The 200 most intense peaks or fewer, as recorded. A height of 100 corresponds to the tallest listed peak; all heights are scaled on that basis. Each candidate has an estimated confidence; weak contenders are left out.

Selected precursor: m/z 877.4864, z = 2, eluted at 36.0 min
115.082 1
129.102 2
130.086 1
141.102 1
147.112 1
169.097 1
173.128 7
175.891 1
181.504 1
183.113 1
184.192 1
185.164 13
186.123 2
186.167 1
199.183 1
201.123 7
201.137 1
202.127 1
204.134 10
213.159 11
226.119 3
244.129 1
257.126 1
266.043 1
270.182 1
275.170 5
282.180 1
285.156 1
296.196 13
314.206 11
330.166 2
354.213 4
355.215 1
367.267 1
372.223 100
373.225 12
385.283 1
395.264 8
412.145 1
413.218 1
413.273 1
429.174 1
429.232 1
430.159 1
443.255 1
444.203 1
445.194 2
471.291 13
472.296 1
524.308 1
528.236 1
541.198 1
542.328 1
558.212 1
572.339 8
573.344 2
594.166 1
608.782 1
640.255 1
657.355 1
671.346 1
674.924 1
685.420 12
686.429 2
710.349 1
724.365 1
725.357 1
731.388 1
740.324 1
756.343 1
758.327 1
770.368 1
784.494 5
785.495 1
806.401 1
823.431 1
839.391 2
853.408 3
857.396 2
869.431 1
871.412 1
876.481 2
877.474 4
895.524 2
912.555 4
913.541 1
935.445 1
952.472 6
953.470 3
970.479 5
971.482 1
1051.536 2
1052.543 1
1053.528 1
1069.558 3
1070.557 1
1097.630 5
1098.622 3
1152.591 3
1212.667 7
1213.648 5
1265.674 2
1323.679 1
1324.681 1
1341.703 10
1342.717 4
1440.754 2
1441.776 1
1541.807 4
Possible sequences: {"IVTVQ[+0.9840]DGQQVLTVPAGK": 0.95}
Calculated monoisotopic mass: 1752.9622 Da | Intensity explained: 84% | Bond coverage: 14 of 16 | Protein: GA-binding protein subunit beta-2 (GABPB2, Q8TAK5) | Position in protein: 299-315 | Taxon: Homo sapiens | Stretches of unproven order: I1-V2, G7-Q8
Interpreted peaks:
129.102 y1-18
130.086 y1-17
141.102 internal-PA-28
147.112 y1
169.097 internal-PA
173.128 internal-VT-28
183.113 internal-VT-18
185.164 a2
186.123 y2-18
186.167 a2 13C
201.123 internal-VT
202.127 internal-VT 13C
204.134 y2
213.159 b2
226.119 internal-PAG
257.126 internal-QQ
275.170 y3
296.196 b3-18
314.206 b3
330.166 internal-TVQ[+0.9840]
354.213 y4-18
355.215 y4-18 13C
372.223 y4
373.225 y4 13C
395.264 b4-18
413.273 b4
429.174 internal-DGQQ
429.232 internal-VTVQ[+0.9840]
445.194 internal-TVQ[+0.9840]D
471.291 y5
472.296 y5 13C
524.308 b5-18
572.339 y6
573.344 y6 13C
671.346 y13(2+)
685.420 y7
686.429 y7 13C
784.494 y8
785.495 y8 13C
895.524 y9-17
912.555 y9
952.472 b9-18
953.470 b9-18 13C
970.479 b9
971.482 b9 13C
1051.536 b10-18
1052.543 b10-18 13C
1069.558 b10
1070.557 b10 13C
1097.630 y11
1212.667 y12
1265.674 b12-18
1323.679 y13-18
1324.681 y13-17
1341.703 y13
1342.717 y13 13C
1440.754 y14
1541.807 y15

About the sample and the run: Species of origin: Homo sapiens. Fragmentation by HCD.